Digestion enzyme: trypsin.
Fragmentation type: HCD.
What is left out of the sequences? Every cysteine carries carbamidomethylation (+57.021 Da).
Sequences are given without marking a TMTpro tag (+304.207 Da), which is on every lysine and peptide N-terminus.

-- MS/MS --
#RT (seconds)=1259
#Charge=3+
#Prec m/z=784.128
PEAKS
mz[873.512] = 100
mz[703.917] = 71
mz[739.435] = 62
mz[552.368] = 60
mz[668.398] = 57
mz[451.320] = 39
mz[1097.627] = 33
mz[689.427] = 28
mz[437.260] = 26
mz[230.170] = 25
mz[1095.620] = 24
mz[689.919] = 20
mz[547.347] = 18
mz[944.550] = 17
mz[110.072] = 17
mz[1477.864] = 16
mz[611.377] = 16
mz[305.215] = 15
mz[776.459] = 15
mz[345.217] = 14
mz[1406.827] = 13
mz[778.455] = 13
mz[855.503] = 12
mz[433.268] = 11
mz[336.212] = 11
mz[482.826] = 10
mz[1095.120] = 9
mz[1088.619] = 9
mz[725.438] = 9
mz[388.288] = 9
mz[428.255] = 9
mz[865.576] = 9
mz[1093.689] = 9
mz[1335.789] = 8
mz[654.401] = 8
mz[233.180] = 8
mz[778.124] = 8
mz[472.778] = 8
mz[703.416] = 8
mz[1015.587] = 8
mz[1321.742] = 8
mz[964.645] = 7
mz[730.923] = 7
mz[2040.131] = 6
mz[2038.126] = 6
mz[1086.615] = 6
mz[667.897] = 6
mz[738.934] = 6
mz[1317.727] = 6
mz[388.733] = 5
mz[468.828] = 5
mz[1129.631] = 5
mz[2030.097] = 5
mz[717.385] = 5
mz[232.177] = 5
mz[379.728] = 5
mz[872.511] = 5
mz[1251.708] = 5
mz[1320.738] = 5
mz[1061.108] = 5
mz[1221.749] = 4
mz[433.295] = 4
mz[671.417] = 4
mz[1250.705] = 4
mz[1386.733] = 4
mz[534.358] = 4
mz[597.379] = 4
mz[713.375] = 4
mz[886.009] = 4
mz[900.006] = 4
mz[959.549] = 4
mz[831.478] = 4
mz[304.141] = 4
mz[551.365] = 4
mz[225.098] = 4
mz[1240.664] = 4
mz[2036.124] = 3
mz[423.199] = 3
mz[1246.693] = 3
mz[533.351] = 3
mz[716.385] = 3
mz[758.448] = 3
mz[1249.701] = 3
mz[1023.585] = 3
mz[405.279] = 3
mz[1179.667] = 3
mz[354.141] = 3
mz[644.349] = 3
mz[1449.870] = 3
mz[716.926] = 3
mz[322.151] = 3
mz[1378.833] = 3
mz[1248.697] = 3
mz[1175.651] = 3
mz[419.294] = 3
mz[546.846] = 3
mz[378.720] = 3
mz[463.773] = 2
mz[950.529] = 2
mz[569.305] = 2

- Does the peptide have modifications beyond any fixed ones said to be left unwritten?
  Negative.

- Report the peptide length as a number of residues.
  The peptide is 13 residues long.

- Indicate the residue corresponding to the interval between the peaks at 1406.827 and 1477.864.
  Measured gap 71.037 versus residue mass 71.037: a match to alanine (A).

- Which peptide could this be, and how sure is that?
  QKVEQNAAPSHTK, 0.99

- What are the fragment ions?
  [(110.072, "H immonium"), (225.098, "SH internal"), (304.141, "PSH-H2O internal"), (305.215, "tag ion"), (322.151, "PSH internal"), (336.212, "y(3)-H2O^2"), (345.217, "y(3)^2"), (379.728, "y(4)-H2O^2"), (388.733, "y(4)^2"), (405.279, "a(1)"), (423.199, "PSHT internal"), (428.255, "y(5)-H2O^2"), (433.295, "b(2)^2"), (437.260, "y(5)^2"), (451.320, "y(1)"), (463.773, "y(6)-H2O^2"), (472.778, "y(6)^2"), (482.826, "b(3)^2"), (534.358, "y(2)-H2O"), (547.347, "b(4)^2"), (552.368, "y(2)"), (611.377, "b(5)^2"), (668.398, "b(6)^2"), (671.417, "y(3)-H2O"), (689.427, "y(3)"), (703.917, "b(7)^2"), (730.923, "b(8)-NH3^2"), (739.435, "b(8)^2"), (758.448, "y(4)-H2O"), (776.459, "y(4)"), (778.124, "precursor-H2O^3"), (778.455, "precursor-NH3^3"), (831.478, "b(10)^2"), (855.503, "y(5)-H2O"), (865.576, "b(2)"), (873.512, "y(5)"), (900.006, "b(11)^2"), (944.550, "y(6)"), (950.529, "b(12)^2"), (959.549, "y(12)^2"), (964.645, "b(3)"), (1015.587, "y(7)"), (1093.689, "b(4)"), (1129.631, "y(8)"), (1221.749, "b(5)"), (1240.664, "y(9)-NH3"), (1335.789, "b(6)"), (1378.833, "a(7)"), (1386.733, "y(10)"), (1406.827, "b(7)"), (1449.870, "a(8)"), (1477.864, "b(8)")]